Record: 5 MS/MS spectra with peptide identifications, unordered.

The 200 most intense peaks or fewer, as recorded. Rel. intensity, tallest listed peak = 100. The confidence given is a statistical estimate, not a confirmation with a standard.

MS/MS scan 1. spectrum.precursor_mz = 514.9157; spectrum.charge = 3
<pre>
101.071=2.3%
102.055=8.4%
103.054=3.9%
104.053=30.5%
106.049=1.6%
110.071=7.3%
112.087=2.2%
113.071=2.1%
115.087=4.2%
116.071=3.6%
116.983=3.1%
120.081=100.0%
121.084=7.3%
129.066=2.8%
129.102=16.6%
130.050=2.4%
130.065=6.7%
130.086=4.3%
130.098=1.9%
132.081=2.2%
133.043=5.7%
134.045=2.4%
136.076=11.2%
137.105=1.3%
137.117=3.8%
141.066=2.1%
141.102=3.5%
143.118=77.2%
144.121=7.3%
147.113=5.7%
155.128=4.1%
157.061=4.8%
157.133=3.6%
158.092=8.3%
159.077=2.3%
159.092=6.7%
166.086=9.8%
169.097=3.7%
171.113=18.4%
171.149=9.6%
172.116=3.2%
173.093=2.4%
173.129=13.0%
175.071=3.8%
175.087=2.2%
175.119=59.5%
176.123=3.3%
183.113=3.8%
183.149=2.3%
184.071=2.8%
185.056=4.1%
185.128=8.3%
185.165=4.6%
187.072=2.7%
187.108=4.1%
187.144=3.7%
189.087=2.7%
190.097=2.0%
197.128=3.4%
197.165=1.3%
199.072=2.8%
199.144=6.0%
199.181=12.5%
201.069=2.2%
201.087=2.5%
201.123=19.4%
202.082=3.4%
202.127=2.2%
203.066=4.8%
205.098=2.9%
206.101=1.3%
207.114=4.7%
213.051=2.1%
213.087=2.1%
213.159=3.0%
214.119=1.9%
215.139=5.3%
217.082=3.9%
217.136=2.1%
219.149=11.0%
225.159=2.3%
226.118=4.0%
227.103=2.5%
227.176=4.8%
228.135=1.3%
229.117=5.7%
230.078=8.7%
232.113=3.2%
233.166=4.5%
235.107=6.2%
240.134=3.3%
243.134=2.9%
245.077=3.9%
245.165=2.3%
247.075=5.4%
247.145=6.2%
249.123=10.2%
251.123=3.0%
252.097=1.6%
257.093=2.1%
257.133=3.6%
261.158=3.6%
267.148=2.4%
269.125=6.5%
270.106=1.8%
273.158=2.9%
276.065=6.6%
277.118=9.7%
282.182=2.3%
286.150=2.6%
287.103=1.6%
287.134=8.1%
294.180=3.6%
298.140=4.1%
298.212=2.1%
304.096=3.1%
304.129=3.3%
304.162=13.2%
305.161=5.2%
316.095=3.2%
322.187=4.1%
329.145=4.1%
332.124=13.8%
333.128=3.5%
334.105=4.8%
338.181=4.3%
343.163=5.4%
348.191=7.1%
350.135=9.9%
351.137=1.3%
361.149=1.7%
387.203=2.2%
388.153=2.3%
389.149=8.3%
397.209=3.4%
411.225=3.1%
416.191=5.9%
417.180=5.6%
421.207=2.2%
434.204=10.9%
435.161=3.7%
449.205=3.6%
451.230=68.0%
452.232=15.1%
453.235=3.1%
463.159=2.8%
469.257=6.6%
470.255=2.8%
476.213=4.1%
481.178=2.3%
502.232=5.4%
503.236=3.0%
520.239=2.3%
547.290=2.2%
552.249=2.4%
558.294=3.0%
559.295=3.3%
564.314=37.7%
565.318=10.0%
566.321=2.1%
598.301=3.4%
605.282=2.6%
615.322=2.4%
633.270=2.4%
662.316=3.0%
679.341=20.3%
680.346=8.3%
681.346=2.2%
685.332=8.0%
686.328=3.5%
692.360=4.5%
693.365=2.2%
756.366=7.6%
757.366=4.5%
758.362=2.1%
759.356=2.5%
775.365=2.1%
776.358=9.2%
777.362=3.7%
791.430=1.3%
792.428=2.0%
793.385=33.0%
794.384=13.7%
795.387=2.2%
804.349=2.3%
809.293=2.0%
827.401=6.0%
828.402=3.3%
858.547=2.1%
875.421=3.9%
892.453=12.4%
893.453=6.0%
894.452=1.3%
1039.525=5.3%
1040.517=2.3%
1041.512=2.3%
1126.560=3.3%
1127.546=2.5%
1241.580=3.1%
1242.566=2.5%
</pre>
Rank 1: GIMN(deam)SFVNDIFER - 0.99
Elemental formula: C68H103N17O22S
Mass error: +4.4 ppm
Precursor neutral mass: 1541.725 Da
Residues the ladder does not order: G1-I2
Peak assignments:
* 102.06 = imm(E)
* 104.05 = imm(M)
* 112.09 = imm(R-NH3)
* 120.08 = imm(F)
* 121.08 = imm(F) iso1
* 143.12 = a2
* 144.12 = a2 iso1
* 158.09 = y1-NH3
* 171.11 = b2
* 172.12 = b2 iso1
* 175.07 = N(deam)S-CO internal
* 175.12 = y1
* 176.12 = y1 iso1
* 185.06 = N(deam)S-H2O internal
* 201.12 = DI-CO internal
* 202.08 = ND-CO internal
* 202.13 = DI-CO internal iso1
* 203.07 = N(deam)S internal
* 207.11 = SF-CO internal
* 214.12 = VN internal
* 219.15 = FV-CO internal
* 226.12 = y3²⁺
* 229.12 = DI internal
* 230.08 = ND internal
* 233.17 = IF-CO internal
* 235.11 = SF internal
* 247.08 = MN(deam) internal
* 247.15 = FV internal
* 249.12 = FE-CO internal
* 261.16 = IF internal
* 277.12 = FE internal
* 286.15 = y2-H2O
* 287.13 = y2-NH3
* 304.16 = y2
* 316.10 = MN(deam)S-H2O internal
* 329.15 = VND internal
* 332.12 = N(deam)SF-H2O internal
* 333.13 = N(deam)SF-H2O internal iso1
* 334.11 = MN(deam)S internal
* 343.16 = NDI internal
* 350.14 = N(deam)SF internal
* 351.14 = N(deam)SF internal iso1
* 417.18 = b4
* 434.20 = y3-NH3
* 449.21 = N(deam)SFV internal
* 451.23 = y3
* 452.23 = y3 iso1
* 453.24 = y3 iso2
* 476.21 = FVND internal
* 481.18 = MN(deam)SF internal
* 547.29 = y4-NH3
* 564.31 = y4
* 565.32 = y4 iso1
* 566.32 = y4 iso2
* 633.27 = b6-H2O
* 662.32 = y5-NH3
* 679.34 = y5
* 680.35 = y5 iso1
* 681.35 = y5 iso2
* 776.36 = y6-NH3
* 777.36 = y6-NH3 iso1
* 793.39 = y6
* 794.38 = y6 iso1
* 795.39 = y6 iso2
* 875.42 = y7-NH3
* 892.45 = y7
* 893.45 = y7 iso1
* 894.45 = y7 iso2
* 1039.53 = y8
* 1126.56 = y9
* 1241.58 = y10

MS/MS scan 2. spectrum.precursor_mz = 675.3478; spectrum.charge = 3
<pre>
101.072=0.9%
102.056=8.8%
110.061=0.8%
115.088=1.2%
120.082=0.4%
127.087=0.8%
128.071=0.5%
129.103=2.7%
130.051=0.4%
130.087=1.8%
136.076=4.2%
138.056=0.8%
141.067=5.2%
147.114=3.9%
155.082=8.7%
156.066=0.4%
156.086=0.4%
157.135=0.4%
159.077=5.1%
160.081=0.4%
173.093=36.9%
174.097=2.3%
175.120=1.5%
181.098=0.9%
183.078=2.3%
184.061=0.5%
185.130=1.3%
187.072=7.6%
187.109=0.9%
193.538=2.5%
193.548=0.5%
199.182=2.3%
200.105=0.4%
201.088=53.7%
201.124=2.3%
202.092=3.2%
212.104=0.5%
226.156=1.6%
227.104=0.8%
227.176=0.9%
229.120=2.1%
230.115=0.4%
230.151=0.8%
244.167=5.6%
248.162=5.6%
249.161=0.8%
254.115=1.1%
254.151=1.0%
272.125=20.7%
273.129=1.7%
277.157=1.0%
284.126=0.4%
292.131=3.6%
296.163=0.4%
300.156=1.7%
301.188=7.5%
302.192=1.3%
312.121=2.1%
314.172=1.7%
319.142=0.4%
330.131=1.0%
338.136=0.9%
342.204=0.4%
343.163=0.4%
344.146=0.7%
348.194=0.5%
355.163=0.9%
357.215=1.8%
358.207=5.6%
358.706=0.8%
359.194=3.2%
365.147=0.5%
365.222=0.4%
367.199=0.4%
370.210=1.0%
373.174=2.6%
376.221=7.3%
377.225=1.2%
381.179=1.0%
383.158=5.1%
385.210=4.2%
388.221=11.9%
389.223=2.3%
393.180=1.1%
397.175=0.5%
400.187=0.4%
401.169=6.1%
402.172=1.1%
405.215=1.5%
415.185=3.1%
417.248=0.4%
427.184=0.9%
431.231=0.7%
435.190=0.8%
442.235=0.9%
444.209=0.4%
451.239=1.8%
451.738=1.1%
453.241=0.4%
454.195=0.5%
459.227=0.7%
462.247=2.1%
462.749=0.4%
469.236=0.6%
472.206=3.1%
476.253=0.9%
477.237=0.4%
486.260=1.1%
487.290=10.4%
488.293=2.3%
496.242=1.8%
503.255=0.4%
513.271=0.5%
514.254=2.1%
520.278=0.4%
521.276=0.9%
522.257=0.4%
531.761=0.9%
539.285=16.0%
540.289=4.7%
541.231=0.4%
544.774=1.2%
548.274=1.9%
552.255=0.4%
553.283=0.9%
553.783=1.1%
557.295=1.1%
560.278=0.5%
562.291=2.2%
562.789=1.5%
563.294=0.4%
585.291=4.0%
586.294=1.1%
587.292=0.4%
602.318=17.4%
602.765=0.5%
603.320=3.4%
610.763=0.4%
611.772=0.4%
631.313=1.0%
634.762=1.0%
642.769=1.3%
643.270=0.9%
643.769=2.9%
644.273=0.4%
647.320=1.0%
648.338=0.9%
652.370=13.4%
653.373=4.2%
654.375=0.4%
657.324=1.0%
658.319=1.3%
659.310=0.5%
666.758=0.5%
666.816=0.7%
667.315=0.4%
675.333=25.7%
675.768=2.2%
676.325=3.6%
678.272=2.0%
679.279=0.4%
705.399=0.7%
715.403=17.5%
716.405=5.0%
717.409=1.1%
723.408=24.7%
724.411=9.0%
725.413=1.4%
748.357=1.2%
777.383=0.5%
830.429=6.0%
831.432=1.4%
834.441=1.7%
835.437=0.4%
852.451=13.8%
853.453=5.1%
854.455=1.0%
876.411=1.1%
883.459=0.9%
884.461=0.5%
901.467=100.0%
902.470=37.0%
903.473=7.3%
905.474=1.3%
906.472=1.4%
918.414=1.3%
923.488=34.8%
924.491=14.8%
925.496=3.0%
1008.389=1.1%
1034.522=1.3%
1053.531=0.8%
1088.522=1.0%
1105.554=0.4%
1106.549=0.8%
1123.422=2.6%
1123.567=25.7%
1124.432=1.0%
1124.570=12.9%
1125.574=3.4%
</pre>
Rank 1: EEIARSSKAEAEALYQTK - 0.90
Elemental formula: C86H142N24O32
Mass error: -0.3 ppm
Precursor neutral mass: 2023.022 Da
Residues the ladder does not order: E1-K8, A9-E10
Peak assignments:
* 101.07 = imm(Q)
* 102.06 = a1
* 129.10 = y1-H2O
* 130.09 = y1-NH3
* 136.08 = imm(Y)
* 147.11 = y1
* 157.14 = IA-CO internal
* 173.09 = AE-CO internal
* 174.10 = AE-CO internal iso1
* 183.08 = AE-H2O internal
* 185.13 = IA internal
* 201.09 = AE internal
* 202.09 = AE internal iso1
* 212.10 = QT-H2O internal
* 230.12 = QT internal
* 230.15 = y2-H2O
* 248.16 = y2
* 249.16 = LY-CO internal
* 254.12 = AEA-H2O internal
* 272.13 = AEA internal
* 273.13 = AEA internal iso1
* 277.16 = LY internal
* 292.13 = YQ internal
* 296.16 = EIA-H2O internal
* 312.12 = EAE-H2O internal
* 314.17 = EIA internal
* 330.13 = EAE internal
* 348.19 = ALY internal
* 358.21 = y3-H2O
* 359.19 = y3-NH3
* 376.22 = y3
* 377.23 = y3 iso1
* 385.21 = AEAL internal
* 393.18 = YQT internal
* 401.17 = AEAE internal
* 402.17 = AEAE internal iso1
* 405.22 = LYQ internal
* 442.24 = b8-H2O²⁺
* 451.24 = b8²⁺
* 451.74 = b8²⁺ iso1
* 453.24 = y8-H2O²⁺
* 462.25 = y8²⁺
* 462.75 = y8²⁺ iso1
* 476.25 = ALYQ internal
* 477.24 = EALY internal
* 521.28 = y4-H2O
* 522.26 = y4-NH3
* 539.29 = y4
* 540.29 = y4 iso1
* 553.28 = y10-H2O²⁺
* 553.78 = y10-H2O²⁺ iso1
* 562.29 = y10²⁺
* 562.79 = y10²⁺ iso1
* 563.29 = y10²⁺ iso2
* 652.37 = y5
* 653.37 = y5 iso1
* 654.38 = y5 iso2
* 705.40 = y6-H2O
* 723.41 = y6
* 724.41 = y6 iso1
* 725.41 = y6 iso2
* 834.44 = y7-H2O
* 835.44 = y7-H2O iso1
* 852.45 = y7
* 853.45 = y7 iso1
* 854.46 = y7 iso2
* 883.46 = b8-H2O
* 884.46 = b8-H2O iso1
* 905.47 = y8-H2O
* 906.47 = y8-H2O iso1
* 923.49 = y8
* 924.49 = y8 iso1
* 925.50 = y8 iso2
* 1034.52 = y9-H2O
* 1105.55 = y10-H2O
* 1106.55 = y10-NH3
* 1123.57 = y10
* 1124.57 = y10 iso1
* 1125.57 = y10 iso2

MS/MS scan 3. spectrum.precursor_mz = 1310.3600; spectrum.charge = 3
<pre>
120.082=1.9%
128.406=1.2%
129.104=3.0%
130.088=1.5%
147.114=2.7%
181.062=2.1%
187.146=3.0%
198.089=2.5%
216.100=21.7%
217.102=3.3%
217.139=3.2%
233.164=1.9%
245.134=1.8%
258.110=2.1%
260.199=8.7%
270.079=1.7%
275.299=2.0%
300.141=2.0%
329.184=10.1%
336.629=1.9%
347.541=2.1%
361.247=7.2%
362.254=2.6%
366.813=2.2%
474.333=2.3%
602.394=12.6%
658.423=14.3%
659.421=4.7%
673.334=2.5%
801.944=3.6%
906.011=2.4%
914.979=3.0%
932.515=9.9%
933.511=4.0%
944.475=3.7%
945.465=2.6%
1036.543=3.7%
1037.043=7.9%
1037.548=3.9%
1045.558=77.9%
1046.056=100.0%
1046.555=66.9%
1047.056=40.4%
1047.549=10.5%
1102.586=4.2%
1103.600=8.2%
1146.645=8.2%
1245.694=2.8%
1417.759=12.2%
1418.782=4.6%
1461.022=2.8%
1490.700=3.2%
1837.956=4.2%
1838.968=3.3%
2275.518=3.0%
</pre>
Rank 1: KAVADAIRTSLGPKGMDKMIQDGKGDVTITNDGATILK - 0.90
Elemental formula: C167H290N48O56S2
Mass error: -4.6 ppm
Precursor neutral mass: 3928.058 Da
Residues the ladder does not order: K1-K18, M19-D22, G23-K24, G25-V27, T28-I29, T30-D32, G33-A34
Peak assignments:
* 129.10 = y1-H2O
* 130.09 = y1-NH3
* 147.11 = y1
* 187.15 = y3²⁺
* 198.09 = TN-H2O internal
* 216.10 = TN internal
* 217.10 = TN internal iso1
* 217.14 = MI-CO internal
* 245.13 = MI internal
* 258.11 = ADA internal
* 260.20 = y2
* 329.18 = ITN internal
* 474.33 = y4
* 602.39 = y6
* 801.94 = y16²⁺
* 914.98 = y18-NH3²⁺
* 932.52 = y9
* 933.51 = y9 iso1
* 1036.54 = y20-H2O²⁺
* 1037.04 = y20-NH3²⁺
* 1037.55 = y20-NH3²⁺ iso1
* 1045.56 = y20²⁺
* 1046.06 = y20²⁺ iso1
* 1046.56 = y20²⁺ iso2
* 1047.06 = y20²⁺ iso3
* 1146.65 = y11
* 1417.76 = y14

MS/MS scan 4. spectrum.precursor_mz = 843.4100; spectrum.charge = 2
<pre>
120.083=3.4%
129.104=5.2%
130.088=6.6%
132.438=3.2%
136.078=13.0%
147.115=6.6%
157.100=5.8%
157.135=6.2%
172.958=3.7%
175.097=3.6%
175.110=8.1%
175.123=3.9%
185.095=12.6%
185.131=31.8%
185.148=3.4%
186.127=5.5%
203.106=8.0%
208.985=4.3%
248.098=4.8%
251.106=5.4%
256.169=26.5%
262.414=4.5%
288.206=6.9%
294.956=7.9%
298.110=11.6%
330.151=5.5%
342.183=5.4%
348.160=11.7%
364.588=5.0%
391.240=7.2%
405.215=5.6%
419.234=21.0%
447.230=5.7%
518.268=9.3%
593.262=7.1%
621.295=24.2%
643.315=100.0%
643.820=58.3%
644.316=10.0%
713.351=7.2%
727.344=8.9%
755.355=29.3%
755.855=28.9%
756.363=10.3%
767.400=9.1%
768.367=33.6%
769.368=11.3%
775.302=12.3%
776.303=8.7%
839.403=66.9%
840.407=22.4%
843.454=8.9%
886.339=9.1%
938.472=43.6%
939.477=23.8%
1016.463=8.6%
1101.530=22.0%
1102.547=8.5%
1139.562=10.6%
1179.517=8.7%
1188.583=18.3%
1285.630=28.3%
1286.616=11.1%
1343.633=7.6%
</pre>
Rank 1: (ac)-RTTPSYVAFTDTER - 0.90
Elemental formula: C73H112N20O26
Mass error: -0.1 ppm
Precursor neutral mass: 1684.805 Da
Residues the ladder does not order: R1-T3, T10-D11, T12-E13
Peak assignments:
* 120.08 = imm(F)
* 136.08 = imm(Y)
* 157.10 = PS-CO internal
* 175.11 = TT-CO internal
* 175.12 = y1
* 185.10 = PS internal
* 203.11 = TT internal
* 251.11 = SY internal
* 330.15 = PSY-H2O internal
* 348.16 = PSY internal
* 405.22 = y3
* 419.23 = VAFT internal
* 447.23 = PSYV internal
* 518.27 = PSYVA internal
* 621.30 = y5
* 643.32 = y11²⁺
* 643.82 = y11²⁺ iso1
* 644.32 = y11²⁺ iso2
* 768.37 = y6
* 769.37 = y6 iso1
* 839.40 = y7
* 840.41 = y7 iso1
* 938.47 = y8
* 939.48 = y8 iso1
* 1101.53 = y9
* 1188.58 = y10
* 1285.63 = y11

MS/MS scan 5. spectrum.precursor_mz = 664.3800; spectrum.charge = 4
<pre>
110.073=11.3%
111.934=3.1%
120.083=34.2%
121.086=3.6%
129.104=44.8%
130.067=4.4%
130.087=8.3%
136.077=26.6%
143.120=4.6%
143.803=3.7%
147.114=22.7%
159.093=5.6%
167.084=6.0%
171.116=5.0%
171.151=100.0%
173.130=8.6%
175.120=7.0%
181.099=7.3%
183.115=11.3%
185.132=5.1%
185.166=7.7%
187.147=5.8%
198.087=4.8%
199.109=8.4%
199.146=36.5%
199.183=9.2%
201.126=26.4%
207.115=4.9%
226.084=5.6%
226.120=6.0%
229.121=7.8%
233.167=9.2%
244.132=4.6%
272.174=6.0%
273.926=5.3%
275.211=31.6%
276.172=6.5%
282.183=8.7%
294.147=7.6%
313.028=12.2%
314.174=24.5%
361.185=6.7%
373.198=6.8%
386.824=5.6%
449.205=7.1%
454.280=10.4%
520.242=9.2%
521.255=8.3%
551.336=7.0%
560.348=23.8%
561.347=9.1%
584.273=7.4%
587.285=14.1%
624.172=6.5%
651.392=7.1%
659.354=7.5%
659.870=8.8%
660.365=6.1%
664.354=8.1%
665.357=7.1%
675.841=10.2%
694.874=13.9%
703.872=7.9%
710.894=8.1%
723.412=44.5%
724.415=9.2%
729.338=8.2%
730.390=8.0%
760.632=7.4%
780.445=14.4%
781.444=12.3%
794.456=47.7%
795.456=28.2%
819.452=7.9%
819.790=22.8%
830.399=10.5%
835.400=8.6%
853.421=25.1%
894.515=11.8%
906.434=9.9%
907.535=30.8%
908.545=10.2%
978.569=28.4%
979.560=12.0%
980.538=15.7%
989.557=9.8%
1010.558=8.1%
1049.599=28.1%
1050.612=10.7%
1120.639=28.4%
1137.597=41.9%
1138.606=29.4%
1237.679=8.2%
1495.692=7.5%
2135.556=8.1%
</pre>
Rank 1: ITGLNVLRIINEPTAAAIAYGLDKK - 0.90
Elemental formula: C120H204N32O35
Mass error: -9.7 ppm
Precursor neutral mass: 2653.491 Da
Residues the ladder does not order: I1-R8, I9-E12, P13-T14, G21-D23
Peak assignments:
* 129.10 = y1-H2O
* 130.09 = y1-NH3
* 136.08 = imm(Y)
* 147.11 = y1
* 187.15 = a2
* 226.12 = TAA-H2O internal
* 244.13 = TAA internal
* 275.21 = y2
* 449.21 = YGLD internal
* 454.28 = y8²⁺
* 560.35 = y5
* 561.35 = y5 iso1
* 659.87 = y13²⁺
* 723.41 = y6
* 724.42 = y6 iso1
* 794.46 = y7
* 795.46 = y7 iso1
* 894.52 = y17²⁺
* 907.54 = y8
* 908.55 = y8 iso1
* 978.57 = y9
* 1049.60 = y10
* 1120.64 = y11

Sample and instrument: The sample material stems from Homo sapiens. Tandem mass spectra were obtained by HCD.